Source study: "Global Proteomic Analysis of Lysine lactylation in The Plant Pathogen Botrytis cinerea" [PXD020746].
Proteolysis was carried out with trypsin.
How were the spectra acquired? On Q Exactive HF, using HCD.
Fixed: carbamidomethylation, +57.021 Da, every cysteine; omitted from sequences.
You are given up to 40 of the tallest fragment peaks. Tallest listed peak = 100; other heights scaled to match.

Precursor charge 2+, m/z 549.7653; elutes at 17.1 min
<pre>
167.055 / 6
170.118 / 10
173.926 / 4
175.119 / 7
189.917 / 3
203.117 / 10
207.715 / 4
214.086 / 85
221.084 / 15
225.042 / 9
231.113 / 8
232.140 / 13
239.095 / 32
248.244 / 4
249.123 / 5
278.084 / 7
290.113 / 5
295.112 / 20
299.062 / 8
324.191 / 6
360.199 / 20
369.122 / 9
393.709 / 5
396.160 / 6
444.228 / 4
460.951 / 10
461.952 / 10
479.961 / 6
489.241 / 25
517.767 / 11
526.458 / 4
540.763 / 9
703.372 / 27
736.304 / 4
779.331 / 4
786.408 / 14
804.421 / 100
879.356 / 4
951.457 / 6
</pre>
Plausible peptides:
1. FM(ox)TK(hib)EQGR | strong
Molecular formula: C46H75N13O16S
Explained intensity: 50%
Bond coverage: 7 of 7
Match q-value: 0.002
Observed mass: 1097.516 Da
Order not fixed by the main ion series: none
Assigned peaks:
<pre>
167.055 / 6 <n/a>
170.118 / 10 <n/a>
173.926 / 4 <n/a>
175.119 / 7 <y1>
189.917 / 3 <n/a>
203.117 / 10 <n/a>
207.715 / 4 <n/a>
214.086 / 85 <n/a>
221.084 / 15 <n/a>
225.042 / 9 <n/a>
231.113 / 8 <b2-CH4SO>
232.140 / 13 <y2>
239.095 / 32 <n/a>
248.244 / 4 <n/a>
249.123 / 5 <n/a>
278.084 / 7 <n/a>
290.113 / 5 <n/a>
295.112 / 20 <b2>
299.062 / 8 <n/a>
324.191 / 6 <n/a>
360.199 / 20 <y3>
369.122 / 9 <n/a>
393.709 / 5 <y6-H2O^2>
396.160 / 6 <b3>
444.228 / 4 <n/a>
460.951 / 10 <n/a>
461.952 / 10 <n/a>
479.961 / 6 <n/a>
489.241 / 25 <y4>
517.767 / 11 <precursor-CH4SO^2>
526.458 / 4 <n/a>
540.763 / 9 <precursor-H2O^2>
703.372 / 27 <y5>
736.304 / 4 <n/a>
779.331 / 4 <n/a>
786.408 / 14 <y6-H2O>
804.421 / 100 <y6>
879.356 / 4 <n/a>
951.457 / 6 <y7>
</pre>